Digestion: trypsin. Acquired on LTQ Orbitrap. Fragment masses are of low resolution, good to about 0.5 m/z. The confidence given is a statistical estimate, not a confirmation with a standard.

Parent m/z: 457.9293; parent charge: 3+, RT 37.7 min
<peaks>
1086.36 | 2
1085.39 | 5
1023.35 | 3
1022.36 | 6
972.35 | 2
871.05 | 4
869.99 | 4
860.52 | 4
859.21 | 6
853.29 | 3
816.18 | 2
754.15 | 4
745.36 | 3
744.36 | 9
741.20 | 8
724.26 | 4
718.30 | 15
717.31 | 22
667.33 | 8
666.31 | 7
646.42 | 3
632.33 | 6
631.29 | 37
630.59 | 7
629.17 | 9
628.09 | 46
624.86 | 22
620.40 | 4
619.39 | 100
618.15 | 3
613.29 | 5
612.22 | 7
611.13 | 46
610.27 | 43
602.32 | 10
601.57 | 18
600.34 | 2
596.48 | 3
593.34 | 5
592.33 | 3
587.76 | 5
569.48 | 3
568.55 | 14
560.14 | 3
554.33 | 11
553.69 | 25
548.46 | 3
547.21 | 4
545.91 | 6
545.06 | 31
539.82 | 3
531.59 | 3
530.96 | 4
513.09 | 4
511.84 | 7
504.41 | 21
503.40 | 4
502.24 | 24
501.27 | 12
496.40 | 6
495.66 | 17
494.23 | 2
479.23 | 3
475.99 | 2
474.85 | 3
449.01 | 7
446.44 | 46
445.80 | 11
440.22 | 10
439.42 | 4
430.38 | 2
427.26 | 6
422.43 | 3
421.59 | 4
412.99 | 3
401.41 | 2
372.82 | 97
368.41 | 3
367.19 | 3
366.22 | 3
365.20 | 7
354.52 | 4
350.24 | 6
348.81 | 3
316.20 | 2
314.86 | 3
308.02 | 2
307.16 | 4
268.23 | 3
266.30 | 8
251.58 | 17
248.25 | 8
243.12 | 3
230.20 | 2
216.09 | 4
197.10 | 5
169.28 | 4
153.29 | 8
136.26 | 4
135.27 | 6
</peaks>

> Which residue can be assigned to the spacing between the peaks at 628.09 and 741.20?
The gap equals 113.11 and corresponds to leucine or isoleucine (L/I), which has a residue mass of 113.08.

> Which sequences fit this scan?
K[Label:13C(6)]TNYDIEHVIK[Label:13C(6)]
Estimated confidence: almost certain

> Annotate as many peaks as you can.
153.29 → y1
251.58 → y4++
266.30 → y2
350.24 → b3
365.20 → y3
366.22 → y3 iso1
372.82 → y6++
495.66 → b8-NH3++ or b8-H2O++
502.24 → y4
503.40 → y4 iso1
504.41 → b8++
545.06 → b9-H2O++ or b9-NH3++
553.69 → b9++
568.55 → y9++
610.27 → b10++
619.39 → y10++
628.09 → b5
629.17 → b5 iso1
631.29 → y5
632.33 → y5 iso1
741.20 → b6
744.36 → y6
745.36 → y6 iso1

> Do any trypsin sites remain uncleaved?
It has none.

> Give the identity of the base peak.
At m/z 619.39 the ion is y10++, which denotes the last 10 residues (TNYDIEHVIK), charge 2+.

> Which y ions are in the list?
y1, y2, y3, y4, y5, y6, y9 and y10.